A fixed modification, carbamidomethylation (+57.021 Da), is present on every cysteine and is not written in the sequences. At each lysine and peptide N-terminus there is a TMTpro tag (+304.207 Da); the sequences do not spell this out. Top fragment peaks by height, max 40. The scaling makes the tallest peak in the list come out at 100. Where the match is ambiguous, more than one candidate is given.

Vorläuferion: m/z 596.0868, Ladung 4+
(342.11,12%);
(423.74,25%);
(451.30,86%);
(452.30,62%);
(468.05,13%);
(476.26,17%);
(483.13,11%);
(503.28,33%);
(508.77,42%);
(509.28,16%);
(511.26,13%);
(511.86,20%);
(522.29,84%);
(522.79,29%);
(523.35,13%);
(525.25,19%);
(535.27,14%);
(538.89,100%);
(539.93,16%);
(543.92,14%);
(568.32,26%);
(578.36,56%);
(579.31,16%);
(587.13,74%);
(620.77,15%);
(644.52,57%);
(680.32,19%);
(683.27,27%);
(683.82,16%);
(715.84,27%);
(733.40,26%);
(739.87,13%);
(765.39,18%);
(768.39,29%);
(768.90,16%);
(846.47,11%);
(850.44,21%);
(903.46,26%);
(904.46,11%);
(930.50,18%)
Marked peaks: y1 +K (451.30), y2 +A (522.29), y6 2+ (476.26), y7 2+ +A (511.86), y8 2+ +I (568.32), y10 2+ +DD (683.27), y11 2+ +I (739.87), y12 2+ +G (768.39), b4 (733.40), b5 +L (846.47), b6 +G (903.46), b7 2+ +I (508.77), b10 2+ +DDI (680.32), b11 2+ +A (715.84), b12 2+ +V (765.39), b15 2+ +CGL (930.50), b6 M+1 (904.46)
Ranking: {"ALDELGIDDIAVCGLAK": "secure"}
Modified residues: only the fixed ones
Error: +0.5 ppm
Matched intensity: 43%
Cleavages seen: 10 of 16
From protein: UvrABC system protein C (uvrC, A0A291Q632)
Protein positions: 521-537
Taxon: Streptomyces formicae
Observed mass: 2380.318 Da

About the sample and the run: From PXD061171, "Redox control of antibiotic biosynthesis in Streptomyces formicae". The sample was taken from Streptomyces formicae. Recorded for this sample: material: whole-cell biomass; medium: SFM agar; time: 5 days growth. Protease: trypsin. Fragmentation by CID; spectra measured on Orbitrap Eclipse. Low-resolution MS/MS; allow 0.5 m/z on fragment masses.